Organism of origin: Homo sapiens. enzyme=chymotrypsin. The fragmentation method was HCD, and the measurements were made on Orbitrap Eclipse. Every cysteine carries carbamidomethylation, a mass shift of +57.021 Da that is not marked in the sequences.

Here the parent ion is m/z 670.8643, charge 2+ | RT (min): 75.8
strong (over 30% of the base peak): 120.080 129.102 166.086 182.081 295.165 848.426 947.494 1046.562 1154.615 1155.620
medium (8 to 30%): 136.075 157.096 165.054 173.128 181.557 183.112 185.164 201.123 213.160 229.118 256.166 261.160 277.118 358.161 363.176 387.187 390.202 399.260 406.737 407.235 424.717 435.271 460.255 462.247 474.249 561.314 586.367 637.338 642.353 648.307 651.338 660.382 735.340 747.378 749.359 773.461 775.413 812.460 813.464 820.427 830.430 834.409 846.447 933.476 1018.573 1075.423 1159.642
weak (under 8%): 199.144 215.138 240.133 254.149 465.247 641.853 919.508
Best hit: LSADPQHVVVLY, probability 0.99
Mods: none
Molecular formula: C62H97N15O18
Monoisotopic mass: 1339.7136 Da
Precursor mass error: +0.3 ppm
Intensity explained: 53%
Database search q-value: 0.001
Protein match: Tensin-2 (TNS2, Q63HR2)
Taxon: Homo sapiens
Neutral mass: 1339.714 Da
Fragment matches: 136.075 Y immonium; 173.128 a2; 182.081 y1; 183.112 b2-H2O; 185.164 int(VL-CO); 199.144 int(VV); 201.123 b2; 213.160 int(VL); 254.149 b3-H2O; 295.165 y2; 363.176 int(PQH); 387.187 b4; 424.717 b8^2+; 435.271 int(HVVV); 462.247 int(PQHV); 465.247 b9-H2O^2+; 474.249 b9^2+; 561.314 int(PQHVV); 660.382 int(PQHVVV); 749.359 b7; 820.427 a8; 848.426 b8; 947.494 b9; 1018.573 a10; 1046.562 b10; 1159.642 b11